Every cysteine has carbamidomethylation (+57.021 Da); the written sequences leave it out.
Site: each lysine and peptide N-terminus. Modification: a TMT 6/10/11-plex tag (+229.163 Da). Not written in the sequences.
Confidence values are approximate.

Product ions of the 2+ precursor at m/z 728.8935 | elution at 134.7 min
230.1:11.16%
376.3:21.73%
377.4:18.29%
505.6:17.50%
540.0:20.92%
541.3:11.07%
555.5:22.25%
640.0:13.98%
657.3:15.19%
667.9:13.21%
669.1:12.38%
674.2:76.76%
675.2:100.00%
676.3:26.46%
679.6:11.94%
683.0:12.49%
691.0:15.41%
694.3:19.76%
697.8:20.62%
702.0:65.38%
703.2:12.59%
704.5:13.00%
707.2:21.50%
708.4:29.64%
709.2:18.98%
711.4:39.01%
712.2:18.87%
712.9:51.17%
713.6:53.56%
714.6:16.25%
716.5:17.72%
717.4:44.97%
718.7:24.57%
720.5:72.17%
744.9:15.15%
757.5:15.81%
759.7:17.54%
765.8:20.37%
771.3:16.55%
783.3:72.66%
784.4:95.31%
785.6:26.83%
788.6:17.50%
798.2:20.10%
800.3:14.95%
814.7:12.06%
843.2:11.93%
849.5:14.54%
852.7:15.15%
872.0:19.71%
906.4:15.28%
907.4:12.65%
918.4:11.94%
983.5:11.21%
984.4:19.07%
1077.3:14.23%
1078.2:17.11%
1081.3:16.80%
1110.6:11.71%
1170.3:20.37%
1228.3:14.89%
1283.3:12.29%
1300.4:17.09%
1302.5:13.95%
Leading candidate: FYQDSLWLR
Match confidence: 0.90
Also possible: none found
Molecular formula: C67[13C]4H102N15[15N]O17; Theoretical neutral mass: 1455.7713 Da; Precursor error: +0.8 ppm; Cleavages seen: 3 of 8; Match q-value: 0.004
Assignments:
230.1:11.16% "?"
376.3:21.73% "?"
377.4:18.29% "?"
505.6:17.50% "?"
540.0:20.92% "b2"
541.3:11.07% "?"
555.5:22.25% "?"
640.0:13.98% "?"
657.3:15.19% "y5-NH3"
667.9:13.21% "?"
669.1:12.38% "?"
674.2:76.76% "y5"
675.2:100.00% "?"
676.3:26.46% "?"
679.6:11.94% "?"
683.0:12.49% "?"
691.0:15.41% "?"
694.3:19.76% "?"
697.8:20.62% "?"
702.0:65.38% "?"
703.2:12.59% "?"
704.5:13.00% "?"
707.2:21.50% "?"
708.4:29.64% "?"
709.2:18.98% "?"
711.4:39.01% "?"
712.2:18.87% "?"
712.9:51.17% "?"
713.6:53.56% "?"
714.6:16.25% "?"
716.5:17.72% "?"
717.4:44.97% "?"
718.7:24.57% "?"
720.5:72.17% "?"
744.9:15.15% "?"
757.5:15.81% "?"
759.7:17.54% "?"
765.8:20.37% "?"
771.3:16.55% "y6-H2O"
783.3:72.66% "b4"
784.4:95.31% "?"
785.6:26.83% "?"
788.6:17.50% "?"
798.2:20.10% "?"
800.3:14.95% "?"
814.7:12.06% "?"
843.2:11.93% "?"
849.5:14.54% "?"
852.7:15.15% "?"
872.0:19.71% "?"
906.4:15.28% "?"
907.4:12.65% "?"
918.4:11.94% "?"
983.5:11.21% "b6"
984.4:19.07% "?"
1077.3:14.23% "?"
1078.2:17.11% "?"
1081.3:16.80% "?"
1110.6:11.71% "?"
1170.3:20.37% "?"
1228.3:14.89% "?"
1283.3:12.29% "?"
1300.4:17.09% "?"
1302.5:13.95% "?"

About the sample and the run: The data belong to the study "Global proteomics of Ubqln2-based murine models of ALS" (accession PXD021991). The study's record names Homo sapiens and Mus musculus. Experimental condition: material: hippocampus; tmt channels: Ubqln2 knockout and wild type littermates mixed; method: TMT10-plex SPS-MS3, Orbitrap Fusion; fraction: 4. The peptides come from proteins digested with trypsin. The method of fragmentation was CID. Fragment masses are of low resolution, good to about 0.5 m/z.